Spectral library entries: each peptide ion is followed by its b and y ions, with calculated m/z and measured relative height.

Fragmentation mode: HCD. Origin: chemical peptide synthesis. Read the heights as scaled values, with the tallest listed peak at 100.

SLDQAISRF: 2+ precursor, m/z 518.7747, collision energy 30
166.086,21.0 y1
201.123,49.0 b2
316.150,17.0 b3
322.187,6.0 y2
361.203,2.0 y6²⁺
409.219,33.0 y3
418.717,2.0 y7²⁺
444.209,4.0 b4
475.259,2.0 y8²⁺
515.246,8.0 b5
522.303,46.0 y4
593.341,61.0 y5
721.399,35.0 y6
836.426,100.0 y7
871.463,2.0 b8

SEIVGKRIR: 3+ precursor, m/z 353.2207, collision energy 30
175.119,7.0 y1
217.082,14.0 b2
286.703,1.0 y4²⁺
288.203,2.0 y2
315.214,16.0 y5²⁺
364.748,49.0 y6²⁺
421.290,100.0 y7²⁺
485.811,21.0 y8²⁺
572.399,1.0 y4
629.421,5.0 y5
728.489,2.0 y6

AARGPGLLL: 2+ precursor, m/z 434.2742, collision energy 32
132.102,18.0 y1
245.186,12.0 y2
299.183,4.0 b3
312.185,3.0 b7²⁺
356.204,1.0 b4
510.278,18.0 b6
623.362,100.0 b7
725.467,2.0 y7
736.446,24.0 b8

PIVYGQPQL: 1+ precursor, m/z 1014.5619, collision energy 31
211.144,52.0 b2
260.160,9.0 y2
310.213,71.0 b3
357.213,100.0 y3
473.276,18.0 b4
485.272,4.0 y4
530.297,12.0 b5
658.356,40.0 b6
705.357,3.0 y6
755.409,4.0 b7
804.425,2.0 y7
883.467,3.0 b8

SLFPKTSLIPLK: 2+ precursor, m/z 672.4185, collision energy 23
147.113,18.0 y1
201.123,26.0 b2
260.197,2.0 y2
348.192,23.0 b3
357.250,100.0 y3
450.300,2.0 y8²⁺
470.334,2.0 y4
498.826,81.0 y9²⁺
572.360,85.0 y10²⁺
628.902,2.0 y11²⁺
670.450,2.0 y6
771.497,10.0 y7
874.503,5.0 b8
899.592,6.0 y8
987.587,52.0 b9
996.645,73.0 y9
1143.714,9.0 y10
1197.724,8.0 b11

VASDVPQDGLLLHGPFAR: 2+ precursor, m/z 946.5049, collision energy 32
171.113,13.0 b2
175.119,8.0 y1
373.172,37.0 b4
472.240,7.0 b5
490.277,4.0 y4
547.299,30.0 y5
684.358,30.0 y6
710.888,61.0 y13²⁺
760.423,10.0 y14²⁺
797.442,17.0 y7
817.936,2.0 y15²⁺
861.452,3.0 y16²⁺
910.526,14.0 y8
1080.631,32.0 y10
1195.658,17.0 y11
1323.717,11.0 y12
1420.770,100.0 y13

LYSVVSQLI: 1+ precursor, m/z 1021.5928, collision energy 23
245.186,2.0 y2
277.155,3.0 b2
364.187,4.0 b3
373.245,7.0 y3
460.277,13.0 y4
463.255,16.0 b4
559.345,17.0 y5
562.324,32.0 b5
649.356,13.0 b6
658.413,5.0 y6
745.445,8.0 y7
777.414,51.0 b7
890.498,100.0 b8

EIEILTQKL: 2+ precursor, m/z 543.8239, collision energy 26
132.102,7.0 y1
243.134,33.0 b2
260.197,25.0 y2
301.697,3.0 y5²⁺
372.177,24.0 b3
388.255,14.0 y3
422.761,3.0 y7²⁺
478.277,2.0 b8²⁺
479.303,2.0 y8²⁺
485.261,12.0 b4
489.303,81.0 y4
598.345,5.0 b5
602.387,100.0 y5
699.392,2.0 b6
715.471,45.0 y6
844.514,76.0 y7
955.546,2.0 b8
957.598,1.0 y8

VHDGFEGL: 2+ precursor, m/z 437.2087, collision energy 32
132.102,100.0 y1
189.123,78.0 y2
237.135,60.0 b2
352.162,26.0 b3
409.183,26.0 b4
556.251,46.0 b5
685.294,20.0 b6
742.315,25.0 b7

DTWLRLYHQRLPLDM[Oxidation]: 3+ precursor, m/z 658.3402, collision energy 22
166.053,100.0 y1
846.970,50.0 b13²⁺
904.484,100.0 b14²⁺

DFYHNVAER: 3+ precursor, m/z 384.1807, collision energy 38
175.119,81.0 y1
263.103,2.0 b2
304.162,29.0 y2
363.188,32.0 y6²⁺
375.199,51.0 y3
444.720,2.0 y7²⁺
474.267,33.0 y4
588.310,100.0 y5
677.268,2.0 b5
725.369,12.0 y6

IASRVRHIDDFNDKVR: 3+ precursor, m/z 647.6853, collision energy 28
175.119,33.9 y1
185.128,5.1 b2
274.187,1.7 y2
342.219,10.2 b6²⁺
402.282,57.6 y3
410.749,6.8 b7²⁺
447.227,1.7 y7²⁺
467.291,5.1 b8²⁺
517.309,1.7 y4
524.804,83.1 b9²⁺
561.283,3.4 y9²⁺
582.318,100.0 b10²⁺
629.812,8.5 y10²⁺
631.352,3.4 y5
655.852,3.4 b11²⁺
683.431,6.8 b6
712.873,5.1 b12²⁺
757.397,3.4 y12²⁺
770.387,86.4 b13²⁺
778.421,39.0 y6
834.434,11.9 b14²⁺
883.968,13.6 b15²⁺
893.448,33.9 y7
1008.474,10.2 y8
1121.559,3.4 y9
1258.617,3.4 y10